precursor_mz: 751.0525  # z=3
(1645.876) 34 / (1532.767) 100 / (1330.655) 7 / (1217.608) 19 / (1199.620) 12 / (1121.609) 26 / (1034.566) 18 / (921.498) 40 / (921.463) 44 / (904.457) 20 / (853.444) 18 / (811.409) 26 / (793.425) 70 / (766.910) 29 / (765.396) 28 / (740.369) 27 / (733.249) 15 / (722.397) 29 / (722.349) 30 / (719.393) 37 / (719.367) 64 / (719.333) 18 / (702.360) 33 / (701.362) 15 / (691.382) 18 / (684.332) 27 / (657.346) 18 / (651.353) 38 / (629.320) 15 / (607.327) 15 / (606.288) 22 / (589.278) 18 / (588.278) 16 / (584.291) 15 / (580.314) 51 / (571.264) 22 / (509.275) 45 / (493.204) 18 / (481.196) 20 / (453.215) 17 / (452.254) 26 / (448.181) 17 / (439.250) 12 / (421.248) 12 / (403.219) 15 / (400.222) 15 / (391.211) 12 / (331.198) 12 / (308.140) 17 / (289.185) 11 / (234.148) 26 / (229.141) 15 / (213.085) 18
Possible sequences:
#1 SSGNFLLPDAQSIQAAAAGFASK - very high, 99%
Mods: none | Calculated monoisotopic mass: 2250.1281 Da | Explained intensity: 56% | Bonds covered: 13 of 22 | Precursor neutral mass: 2250.136 Da | Peptide ends: one end was not made by the enzyme
Interpreted peaks:
y2+ +SK: 234.148
y4+ +FA: 452.254
y5+ +G: 509.275
y6+ +A: 580.314
y7+ +A: 651.353
y8+ +A: 722.397
y9+ +A: 793.425
y10+ +Q: 921.463
y11+ +I: 1034.566
y12+ +S: 1121.609
y16+: 1532.767
y17+ +L: 1645.876
b5+: 493.204
b6+ +L: 606.288
b7+ +L: 719.367
b12+: 1217.608
b13+ +I: 1330.655
y10-NH3+: 904.457
b6-H2O+: 588.278
b7-H2O+: 701.362
b7-NH3+: 702.360
a7+: 691.382
internal-AQSI: 400.222

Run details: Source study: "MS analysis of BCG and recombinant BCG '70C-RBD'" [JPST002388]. The study checks expression of a recombinant fusion protein (MPB70 C-terminal region with the SARS-CoV-2 spike receptor-binding domain) in Mycobacterium bovis BCG. Culture filtrate and cell lysate of parental BCG and recombinant BCG 70C-RBD were separated by SDS-PAGE, and bands near 40 and 60 kDa were analysed by LC-MS/MS. Sample details: organism: Mycobacterium bovis BCG; medium: Sauton medium; extract: SDS-PAGE gel band, in-gel trypsin digest. Protein cleavage by trypsin. Spectra were acquired on TripleTOF 5600.